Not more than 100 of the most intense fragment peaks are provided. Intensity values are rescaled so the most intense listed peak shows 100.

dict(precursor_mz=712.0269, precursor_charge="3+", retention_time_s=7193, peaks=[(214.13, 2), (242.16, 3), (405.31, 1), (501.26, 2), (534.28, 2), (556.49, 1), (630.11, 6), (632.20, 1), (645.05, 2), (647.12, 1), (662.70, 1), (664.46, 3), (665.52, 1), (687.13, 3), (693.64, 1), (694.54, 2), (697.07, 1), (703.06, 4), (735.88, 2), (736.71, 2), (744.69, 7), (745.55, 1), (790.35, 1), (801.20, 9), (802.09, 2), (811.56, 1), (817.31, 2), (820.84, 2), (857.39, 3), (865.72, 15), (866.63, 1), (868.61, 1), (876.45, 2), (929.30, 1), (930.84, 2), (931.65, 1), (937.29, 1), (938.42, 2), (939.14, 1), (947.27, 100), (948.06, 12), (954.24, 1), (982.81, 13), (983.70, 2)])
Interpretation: [Carbamidomethyl]-LAYEINDFKDGFYNIVR (confidence 85%)
Formula: C99H144N24O29
Calculated monoisotopic mass: 2133.0531 Da
Mass error: +2.7 ppm
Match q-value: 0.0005
Protein: Small ribosomal subunit protein bS6 (rpsF, A6QE47)
Position in protein: 48-64
Neutral mass: 2133.059 Da
Assignments: 664.46 y5; 630.11 y10^2; 744.69 y12^2 +ND; 801.20 y13^2 +I; 947.27 y15^2 +YE; 982.81 y16^2 +A; 242.16 b2 +[Carbamidomethyl]-LA; 534.28 b4 +YE; 214.13 a2; 865.72 y14^2 or b14-18^2; 665.52 y5 isotope

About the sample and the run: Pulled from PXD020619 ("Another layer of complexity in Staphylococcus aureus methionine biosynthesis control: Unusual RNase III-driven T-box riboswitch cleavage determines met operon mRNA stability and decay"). The material is from Staphylococcus aureus subsp. aureus str. Newman. Sample conditions: strain: Newman; material: cells; medium: chemically defined medium without methionine; treatment: methionine addition after methionine deprivation; dose: 10 mM methionine; time: 60 min after methionine addition; method: Orbitrap Elite, label-free. Peptides were generated by digestion with trypsin. The experiment used CID for fragmentation. MS2 resolution: low (0.5 m/z tolerance).